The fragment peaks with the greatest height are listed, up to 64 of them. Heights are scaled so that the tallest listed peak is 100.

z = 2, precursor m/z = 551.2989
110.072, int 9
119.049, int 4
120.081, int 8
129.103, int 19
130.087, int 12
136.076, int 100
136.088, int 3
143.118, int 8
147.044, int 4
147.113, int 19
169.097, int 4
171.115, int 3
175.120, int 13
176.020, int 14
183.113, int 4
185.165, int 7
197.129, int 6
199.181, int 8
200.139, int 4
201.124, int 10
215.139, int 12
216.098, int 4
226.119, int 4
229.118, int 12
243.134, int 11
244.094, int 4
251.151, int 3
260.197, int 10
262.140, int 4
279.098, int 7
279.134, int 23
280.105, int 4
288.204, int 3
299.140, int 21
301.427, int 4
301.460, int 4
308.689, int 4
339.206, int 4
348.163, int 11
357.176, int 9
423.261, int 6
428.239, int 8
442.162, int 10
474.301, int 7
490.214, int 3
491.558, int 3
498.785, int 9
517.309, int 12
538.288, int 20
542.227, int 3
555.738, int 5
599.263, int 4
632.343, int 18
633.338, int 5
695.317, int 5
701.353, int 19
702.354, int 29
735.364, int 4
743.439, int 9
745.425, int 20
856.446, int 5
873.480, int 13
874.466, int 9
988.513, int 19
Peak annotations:
175.12 y1+
288.20 y2+
517.31 y4+
632.34 y5+
745.43 y6+
873.48 y7+
988.51 y8+
229.12 b2+
357.18 b3+
856.45 y7-NH3+
428.24 y7-H2O++
201.12 a2+
Candidates, best first:
1) IDQLDTQIR: 99%
Monoisotopic mass: 1100.5826 Da
Error: +0.6 ppm
Matched intensity: 22%
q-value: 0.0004
Protein: Bri3-binding protein (bri3bp, A2CEA9)
Residues: 207-215
Neutral mass: 1100.583 Da
Residues the ladder does not order: T6-Q7

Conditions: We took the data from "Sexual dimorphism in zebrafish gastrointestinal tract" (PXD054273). Organism: Danio rerio. Experimental condition: material: gastrointestinal tract. Digested with trypsin. The fragmentation method was HCD, and the measurements were made on Q Exactive HF.